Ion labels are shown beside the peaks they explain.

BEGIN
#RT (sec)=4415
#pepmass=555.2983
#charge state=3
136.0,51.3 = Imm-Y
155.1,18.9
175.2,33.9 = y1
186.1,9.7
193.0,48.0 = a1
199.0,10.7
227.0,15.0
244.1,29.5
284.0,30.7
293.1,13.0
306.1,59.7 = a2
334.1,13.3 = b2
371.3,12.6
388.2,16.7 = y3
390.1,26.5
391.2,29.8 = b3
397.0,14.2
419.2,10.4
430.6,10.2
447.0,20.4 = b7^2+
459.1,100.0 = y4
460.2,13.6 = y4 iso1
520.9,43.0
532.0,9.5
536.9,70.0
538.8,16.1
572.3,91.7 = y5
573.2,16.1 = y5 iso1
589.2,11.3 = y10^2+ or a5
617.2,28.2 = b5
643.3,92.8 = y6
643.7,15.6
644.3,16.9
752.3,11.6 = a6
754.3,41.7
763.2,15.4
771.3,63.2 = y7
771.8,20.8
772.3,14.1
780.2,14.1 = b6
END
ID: (+57.02)-YLGPEYLQAIANVR
Certainty: more likely than not
Measured neutral mass: 1662.873 Da

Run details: Cleaved with trypsin. Fragmentation was carried out by HCD. Low-resolution MS/MS; allow 0.5 m/z on fragment masses.